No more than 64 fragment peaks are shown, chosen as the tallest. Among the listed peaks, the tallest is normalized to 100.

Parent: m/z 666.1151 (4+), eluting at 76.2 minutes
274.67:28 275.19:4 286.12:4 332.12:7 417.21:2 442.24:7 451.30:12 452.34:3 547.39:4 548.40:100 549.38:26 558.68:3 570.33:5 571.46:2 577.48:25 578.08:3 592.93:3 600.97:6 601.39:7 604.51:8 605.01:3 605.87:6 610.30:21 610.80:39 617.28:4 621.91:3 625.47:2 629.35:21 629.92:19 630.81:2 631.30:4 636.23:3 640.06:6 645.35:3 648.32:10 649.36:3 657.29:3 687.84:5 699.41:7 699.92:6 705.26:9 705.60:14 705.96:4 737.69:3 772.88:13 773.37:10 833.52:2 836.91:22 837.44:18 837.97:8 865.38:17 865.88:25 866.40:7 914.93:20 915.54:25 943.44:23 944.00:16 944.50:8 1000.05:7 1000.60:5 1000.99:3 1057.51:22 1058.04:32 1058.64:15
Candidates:
1. (tmtpro)-IPVYSHDEEGLQGVGLDPK(tmtpro) 0.99
Modifications: a TMTpro tag on the N-terminus and a TMTpro tag on K19 | Calculated monoisotopic mass: 2660.4307 Da | Error: +0.2 ppm | Intensity explained: 45% | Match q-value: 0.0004 | Species: Streptomyces formicae
Annotated peaks:
274.67 28 y2 2+
275.19 4 ?
286.12 4 ?
332.12 7 ?
417.21 2 ?
442.24 7 ?
451.30 12 y1
452.34 3 y1 isotope
547.39 4 ?
548.40 100 y2
549.38 26 y2 isotope
558.68 3 ?
570.33 5 ?
571.46 2 ?
577.48 25 ?
578.08 3 ?
592.93 3 ?
600.97 6 ?
601.39 7 ?
604.51 8 ?
605.01 3 ?
605.87 6 ?
610.30 21 ?
610.80 39 ?
617.28 4 ?
621.91 3 ?
625.47 2 ?
629.35 21 y15 3+
629.92 19 ?
630.81 2 ?
631.30 4 ?
636.23 3 ?
640.06 6 ?
645.35 3 y3-H2O
648.32 10 ?
649.36 3 ?
657.29 3 ?
687.84 5 b9 2+
699.41 7 ?
699.92 6 ?
705.26 9 ?
705.60 14 ?
705.96 4 ?
737.69 3 ?
772.88 13 b11 2+
773.37 10 ?
833.52 2 y5
836.91 22 b12 2+
837.44 18 ?
837.97 8 ?
865.38 17 ?
865.88 25 b13 2+
866.40 7 ?
914.93 20 b14 2+
915.54 25 ?
943.44 23 b15 2+ or y15 2+
944.00 16 ?
944.50 8 ?
1000.05 7 b16 2+
1000.60 5 ?
1000.99 3 ?
1057.51 22 ?
1058.04 32 b17 2+
1058.64 15 ?

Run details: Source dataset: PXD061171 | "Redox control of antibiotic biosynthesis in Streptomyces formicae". Derived from Streptomyces formicae. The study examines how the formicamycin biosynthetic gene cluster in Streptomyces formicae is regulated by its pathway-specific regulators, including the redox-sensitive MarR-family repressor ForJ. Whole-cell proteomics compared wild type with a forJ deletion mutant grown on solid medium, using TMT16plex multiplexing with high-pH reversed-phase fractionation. The sample: material: whole-cell biomass; medium: SFM agar; time: 5 days growth. The sample was digested using trypsin. Fragmentation: CID; instrument: Orbitrap Eclipse. Low-resolution MS/MS; allow 0.5 m/z on fragment masses.